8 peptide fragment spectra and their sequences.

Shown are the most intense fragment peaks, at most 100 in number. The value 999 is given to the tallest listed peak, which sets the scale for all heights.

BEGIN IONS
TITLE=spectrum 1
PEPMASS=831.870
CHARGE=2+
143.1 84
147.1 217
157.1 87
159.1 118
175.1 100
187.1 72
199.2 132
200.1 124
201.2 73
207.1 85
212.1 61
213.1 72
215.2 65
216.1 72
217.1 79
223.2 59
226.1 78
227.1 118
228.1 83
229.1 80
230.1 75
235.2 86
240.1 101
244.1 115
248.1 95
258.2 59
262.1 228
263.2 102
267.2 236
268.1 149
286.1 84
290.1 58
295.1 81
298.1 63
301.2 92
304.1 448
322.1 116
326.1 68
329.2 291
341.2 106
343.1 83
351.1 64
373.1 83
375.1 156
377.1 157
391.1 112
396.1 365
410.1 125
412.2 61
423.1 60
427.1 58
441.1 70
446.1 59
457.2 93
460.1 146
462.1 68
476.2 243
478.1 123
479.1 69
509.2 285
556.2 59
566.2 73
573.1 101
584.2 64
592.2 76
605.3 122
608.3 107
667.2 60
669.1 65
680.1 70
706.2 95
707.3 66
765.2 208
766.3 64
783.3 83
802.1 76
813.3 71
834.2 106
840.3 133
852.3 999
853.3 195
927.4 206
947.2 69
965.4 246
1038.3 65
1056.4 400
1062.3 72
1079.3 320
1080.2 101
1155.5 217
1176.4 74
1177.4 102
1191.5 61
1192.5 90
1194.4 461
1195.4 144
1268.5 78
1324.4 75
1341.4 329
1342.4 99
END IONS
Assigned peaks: y(1) +K at 147.1; y(2) +D at 262.1; y(3) +L at 375.1; y(4) +T at 476.2; y(5) +E at 605.3; y(6) +C[+57.0215] at 765.2; y(7) +S at 852.3; y(8) +I at 965.4; y(9) +N at 1079.3; y(10) +D at 1194.4; y(11) +F at 1341.4; b(2) +SS at 175.1; b(3) +F at 322.1; b(5) +FD at 584.2; y(9)-NH3 at 1062.3; y(10)-H2O at 1176.4; y(10)-NH3 at 1177.4; b(2)-H2O at 157.1; b(3)-H2O at 304.1; b(5)-H2O at 566.2; b(6)-H2O at 680.1; a(4) at 441.1; a(5) at 556.2; a(7) at 783.3; y(6) isotope at 766.3; y(7) isotope at 853.3; y(9) isotope at 1080.2; y(10) isotope at 1195.4; y(11) isotope at 1342.4
Peptide candidates:
  SSFFDNISC[+57.0215]ETLDK 99%

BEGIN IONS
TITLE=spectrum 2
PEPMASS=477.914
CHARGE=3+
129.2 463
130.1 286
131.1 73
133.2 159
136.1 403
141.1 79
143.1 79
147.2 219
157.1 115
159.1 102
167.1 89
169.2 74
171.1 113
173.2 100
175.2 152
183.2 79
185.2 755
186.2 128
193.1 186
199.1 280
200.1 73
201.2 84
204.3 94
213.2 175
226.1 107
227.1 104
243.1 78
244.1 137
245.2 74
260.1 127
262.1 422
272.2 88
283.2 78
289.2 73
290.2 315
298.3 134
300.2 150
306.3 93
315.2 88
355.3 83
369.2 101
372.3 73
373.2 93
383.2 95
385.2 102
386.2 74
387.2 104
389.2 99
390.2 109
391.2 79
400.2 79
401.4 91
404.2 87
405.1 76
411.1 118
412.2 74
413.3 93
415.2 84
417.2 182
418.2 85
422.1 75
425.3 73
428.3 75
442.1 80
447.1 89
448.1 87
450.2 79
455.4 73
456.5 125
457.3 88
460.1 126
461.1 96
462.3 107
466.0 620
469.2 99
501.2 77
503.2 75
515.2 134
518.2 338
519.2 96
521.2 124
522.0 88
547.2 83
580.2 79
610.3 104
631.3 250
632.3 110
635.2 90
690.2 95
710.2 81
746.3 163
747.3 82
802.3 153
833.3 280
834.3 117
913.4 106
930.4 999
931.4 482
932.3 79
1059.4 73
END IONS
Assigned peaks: y(1) +K at 147.2; y(4) +TNR at 518.2; y(5) +I at 631.3; y(6) +D at 746.3; y(7) +S at 833.3; y(8) +P at 930.4; y(8)++ at 466.0; y(9) +E at 1059.4; y(10)++ +C[+57.0215] at 610.3; b(2) +LV at 213.2; b(3) +C[+57.0215] at 373.2; y(1)-H2O at 129.2; y(3)-NH3 at 400.2; y(4)-NH3 at 501.2; a(2) at 185.2; y(3) or y(7)++ at 417.2; y(4) isotope at 519.2; y(5) isotope at 632.3; y(6) isotope at 747.3; y(7) isotope at 834.3; y(8) isotope at 931.4
Peptide candidates:
  LVC[+57.0215]EPSDITNRK 99%

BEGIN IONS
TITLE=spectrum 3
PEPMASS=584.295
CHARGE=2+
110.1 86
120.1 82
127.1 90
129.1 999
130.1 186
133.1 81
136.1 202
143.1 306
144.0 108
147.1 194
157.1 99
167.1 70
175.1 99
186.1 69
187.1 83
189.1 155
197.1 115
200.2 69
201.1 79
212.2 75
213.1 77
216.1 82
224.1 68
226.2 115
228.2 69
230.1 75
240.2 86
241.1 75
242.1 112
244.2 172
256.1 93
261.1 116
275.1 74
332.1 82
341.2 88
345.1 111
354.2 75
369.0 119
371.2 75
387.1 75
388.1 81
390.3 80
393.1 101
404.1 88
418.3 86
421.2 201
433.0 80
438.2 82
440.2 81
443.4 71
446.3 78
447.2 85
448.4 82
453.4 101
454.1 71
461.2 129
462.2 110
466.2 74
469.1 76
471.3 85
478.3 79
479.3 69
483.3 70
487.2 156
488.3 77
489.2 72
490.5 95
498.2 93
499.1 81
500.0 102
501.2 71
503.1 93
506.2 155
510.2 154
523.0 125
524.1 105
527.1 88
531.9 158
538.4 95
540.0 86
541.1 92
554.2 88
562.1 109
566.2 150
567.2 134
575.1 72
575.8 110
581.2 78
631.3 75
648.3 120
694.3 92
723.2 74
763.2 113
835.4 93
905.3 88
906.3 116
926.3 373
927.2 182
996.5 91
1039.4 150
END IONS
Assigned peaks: y(1) +K at 147.1; y(2) +N at 261.1; y(3) +C[+57.0215] at 421.2; y(5) +NL at 648.3; y(6) +D at 763.2; y(7) +Y at 926.3; y(8) +I at 1039.4; b(2) +KI at 242.1; y(1)-H2O at 129.1; y(3)-NH3 at 404.1; y(5)-NH3 at 631.3; b(2)-H2O at 224.1; b(3)-H2O at 387.1; b(3)-NH3 at 388.1; imm(Y) at 136.1; y(7) isotope at 927.2
Peptide candidates:
  KIYDNLC[+57.0215]NK 99%

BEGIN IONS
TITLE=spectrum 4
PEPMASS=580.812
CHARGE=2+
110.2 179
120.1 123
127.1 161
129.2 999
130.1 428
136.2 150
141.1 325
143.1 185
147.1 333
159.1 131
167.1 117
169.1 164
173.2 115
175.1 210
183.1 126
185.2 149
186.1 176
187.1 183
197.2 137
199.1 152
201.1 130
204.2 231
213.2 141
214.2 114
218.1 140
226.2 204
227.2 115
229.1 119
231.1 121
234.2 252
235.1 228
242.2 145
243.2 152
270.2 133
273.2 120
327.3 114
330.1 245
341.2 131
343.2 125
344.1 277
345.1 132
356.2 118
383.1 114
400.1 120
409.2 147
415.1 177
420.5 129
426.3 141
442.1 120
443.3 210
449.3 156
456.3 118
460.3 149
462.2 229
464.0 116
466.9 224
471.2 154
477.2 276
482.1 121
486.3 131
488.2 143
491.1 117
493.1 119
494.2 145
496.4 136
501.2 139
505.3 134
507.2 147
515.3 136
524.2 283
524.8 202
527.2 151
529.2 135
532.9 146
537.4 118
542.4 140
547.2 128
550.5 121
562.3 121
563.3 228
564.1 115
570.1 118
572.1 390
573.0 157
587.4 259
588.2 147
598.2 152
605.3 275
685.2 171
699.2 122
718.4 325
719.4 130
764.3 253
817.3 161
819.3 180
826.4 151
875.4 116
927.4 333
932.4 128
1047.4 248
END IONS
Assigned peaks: y(1) +K at 147.1; y(2) +S at 234.2; y(4) +NE at 477.2; y(5) +K at 605.3; y(6) +I at 718.4; y(7) +V at 817.3; y(8) +D at 932.4; y(9) +N[+0.9840] at 1047.4; b(2) +LN[+0.9840] at 229.1; b(3) +D at 344.1; b(4) +V at 443.3; b(8) at 927.4; y(1)-H2O at 129.2; a(2) at 201.1; a(4) at 415.1; prec-H2O++ at 572.1; y(6) isotope at 719.4
Peptide candidates:
  LN[+0.9840]DVIKNESK 99%

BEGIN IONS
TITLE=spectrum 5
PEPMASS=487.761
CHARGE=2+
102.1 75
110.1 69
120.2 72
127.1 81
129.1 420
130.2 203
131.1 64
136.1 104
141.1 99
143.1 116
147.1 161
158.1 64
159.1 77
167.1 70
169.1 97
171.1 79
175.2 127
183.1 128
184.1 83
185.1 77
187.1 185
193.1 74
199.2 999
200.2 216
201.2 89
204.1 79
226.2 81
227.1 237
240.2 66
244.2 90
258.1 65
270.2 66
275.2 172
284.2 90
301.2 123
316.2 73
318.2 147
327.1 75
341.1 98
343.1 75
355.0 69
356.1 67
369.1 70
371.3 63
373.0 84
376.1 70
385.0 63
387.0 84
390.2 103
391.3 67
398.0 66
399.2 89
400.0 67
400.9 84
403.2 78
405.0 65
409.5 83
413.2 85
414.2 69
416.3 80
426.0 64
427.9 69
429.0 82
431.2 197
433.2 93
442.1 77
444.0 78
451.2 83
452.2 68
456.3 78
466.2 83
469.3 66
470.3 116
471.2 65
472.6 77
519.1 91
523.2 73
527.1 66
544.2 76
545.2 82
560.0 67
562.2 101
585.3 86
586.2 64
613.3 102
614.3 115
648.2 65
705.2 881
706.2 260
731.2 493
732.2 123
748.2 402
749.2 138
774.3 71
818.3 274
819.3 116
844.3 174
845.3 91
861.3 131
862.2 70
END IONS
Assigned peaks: y(1) +K at 147.1; y(2) +K at 275.2; y(3) +N[+0.9840] at 390.2; y(4) +Q[+0.9840] at 519.1; y(6) +ND at 748.2; y(7) +I at 861.3; y(7)++ at 431.2; b(2) +II at 227.1; b(3) +N at 341.1; b(4) +D at 456.3; b(5) +Q[+0.9840] at 585.3; y(1)-H2O at 129.1; y(2)-NH3 at 258.1; a(2) at 199.2; y(6) isotope at 749.2; y(7) isotope at 862.2
Peptide candidates:
  IINDQ[+0.9840]N[+0.9840]KK 98%

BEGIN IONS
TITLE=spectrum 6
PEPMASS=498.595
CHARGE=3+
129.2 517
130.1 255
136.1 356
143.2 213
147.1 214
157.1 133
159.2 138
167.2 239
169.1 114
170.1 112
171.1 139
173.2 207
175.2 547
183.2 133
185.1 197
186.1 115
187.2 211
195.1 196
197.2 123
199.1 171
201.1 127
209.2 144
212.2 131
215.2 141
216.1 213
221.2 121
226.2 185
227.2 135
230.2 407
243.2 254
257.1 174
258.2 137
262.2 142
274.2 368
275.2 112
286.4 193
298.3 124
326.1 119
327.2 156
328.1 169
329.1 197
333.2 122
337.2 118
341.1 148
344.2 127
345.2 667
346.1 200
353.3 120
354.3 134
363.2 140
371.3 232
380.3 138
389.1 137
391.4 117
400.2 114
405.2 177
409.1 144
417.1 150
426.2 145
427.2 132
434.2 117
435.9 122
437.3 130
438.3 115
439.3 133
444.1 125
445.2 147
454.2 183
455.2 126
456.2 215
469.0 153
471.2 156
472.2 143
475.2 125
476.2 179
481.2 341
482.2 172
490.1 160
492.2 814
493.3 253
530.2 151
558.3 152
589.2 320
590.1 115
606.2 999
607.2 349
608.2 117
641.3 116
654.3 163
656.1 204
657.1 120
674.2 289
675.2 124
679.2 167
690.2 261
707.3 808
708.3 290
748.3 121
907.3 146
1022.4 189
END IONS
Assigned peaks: y(1) +R at 175.2; y(2) +V at 274.2; y(3) +A at 345.2; y(4) +F at 492.2; y(5) +N at 606.2; y(6) +T at 707.3; y(6)++ at 354.3; y(9) +N[+0.9840]SL at 1022.4; b(2) +TQ at 230.2; b(3) +N at 344.2; b(6) +KN[+0.9840]S at 674.2; b(3)-H2O at 326.1; y(8)++ or b(4)-H2O at 454.2; y(4) isotope at 493.3; y(5) isotope at 607.2; b(6) isotope at 675.2; y(6) isotope at 708.3
Peptide candidates:
  TQNKN[+0.9840]SLTNFAVR 85%
  TQNKNSLTN[+0.9840]FAVR 10%

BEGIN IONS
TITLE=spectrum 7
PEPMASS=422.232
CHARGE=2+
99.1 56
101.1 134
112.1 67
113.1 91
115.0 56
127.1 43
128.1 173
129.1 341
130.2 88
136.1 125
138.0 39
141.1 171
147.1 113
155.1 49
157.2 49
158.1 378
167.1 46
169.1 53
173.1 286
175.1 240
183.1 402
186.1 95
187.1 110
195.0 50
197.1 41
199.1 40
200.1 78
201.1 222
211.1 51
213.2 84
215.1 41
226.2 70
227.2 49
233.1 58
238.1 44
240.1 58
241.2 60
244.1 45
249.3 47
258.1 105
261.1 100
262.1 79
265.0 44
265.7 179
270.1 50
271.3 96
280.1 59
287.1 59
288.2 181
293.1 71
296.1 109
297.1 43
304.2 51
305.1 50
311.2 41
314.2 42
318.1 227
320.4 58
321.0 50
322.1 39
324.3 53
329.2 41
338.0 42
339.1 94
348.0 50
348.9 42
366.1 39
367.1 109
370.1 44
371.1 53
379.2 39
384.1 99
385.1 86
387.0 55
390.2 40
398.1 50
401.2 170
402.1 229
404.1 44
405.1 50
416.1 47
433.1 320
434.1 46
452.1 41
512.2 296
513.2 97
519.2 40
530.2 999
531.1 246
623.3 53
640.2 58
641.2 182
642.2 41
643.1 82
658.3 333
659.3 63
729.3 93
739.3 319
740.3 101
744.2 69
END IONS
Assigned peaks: y(1) +K at 147.1; y(2) +N at 261.1; y(3) +G at 318.1; y(4) +N[+0.9840] at 433.1; y(5) +P at 530.2; y(5)++ at 265.7; y(6) +L at 643.1; y(7) +T at 744.2; b(2) +VT at 201.1; b(3) +L at 314.2; y(1)-H2O at 129.1; y(4)-NH3 at 416.1; b(2)-H2O at 183.1; b(3)-H2O at 296.1; a(2) at 173.1; y(4) isotope at 434.1; y(5) isotope at 531.1
Peptide candidates:
  VTLPN[+0.9840]GNK 95%

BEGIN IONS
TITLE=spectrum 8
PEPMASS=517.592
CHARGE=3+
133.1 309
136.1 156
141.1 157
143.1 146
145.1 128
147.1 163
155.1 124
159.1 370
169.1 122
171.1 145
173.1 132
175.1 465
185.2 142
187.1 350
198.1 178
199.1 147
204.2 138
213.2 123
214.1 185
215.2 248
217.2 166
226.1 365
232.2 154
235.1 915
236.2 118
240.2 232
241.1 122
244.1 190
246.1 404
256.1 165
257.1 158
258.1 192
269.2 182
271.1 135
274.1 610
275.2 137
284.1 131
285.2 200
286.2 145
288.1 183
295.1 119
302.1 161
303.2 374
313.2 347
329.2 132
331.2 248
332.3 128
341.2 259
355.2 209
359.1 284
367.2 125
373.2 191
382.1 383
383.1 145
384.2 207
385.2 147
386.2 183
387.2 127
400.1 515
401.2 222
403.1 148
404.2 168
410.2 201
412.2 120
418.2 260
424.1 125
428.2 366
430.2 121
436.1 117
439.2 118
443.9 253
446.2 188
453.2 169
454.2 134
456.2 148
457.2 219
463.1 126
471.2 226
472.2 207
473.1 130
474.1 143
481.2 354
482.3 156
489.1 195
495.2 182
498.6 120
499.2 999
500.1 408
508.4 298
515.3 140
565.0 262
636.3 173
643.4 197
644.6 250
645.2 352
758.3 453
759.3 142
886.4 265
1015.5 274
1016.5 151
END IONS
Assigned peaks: y(1) +R at 175.1; y(2) +I at 288.1; y(4) +NI at 515.3; y(5) +Q at 643.4; y(6) +D at 758.3; y(7) +K at 886.4; y(7)++ at 443.9; y(8) +E at 1015.5; y(8)++ at 508.4; y(9)++ +L at 565.0; y(10)++ +C[+57.0215] at 645.2; a(2) at 235.1; y(6) isotope at 759.3; y(8) isotope at 1016.5
Peptide candidates:
  DFC[+57.0215]LEKDQNIIR 99%

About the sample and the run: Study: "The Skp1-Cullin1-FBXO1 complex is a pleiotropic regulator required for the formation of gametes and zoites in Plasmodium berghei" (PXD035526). Sample source (organism): Plasmodium berghei anka. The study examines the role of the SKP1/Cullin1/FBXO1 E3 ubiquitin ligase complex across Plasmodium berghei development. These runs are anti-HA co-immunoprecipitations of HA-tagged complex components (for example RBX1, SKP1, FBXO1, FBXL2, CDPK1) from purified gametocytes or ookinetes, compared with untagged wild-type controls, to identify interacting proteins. Fragments were measured at unit resolution, so match them within 0.5 m/z.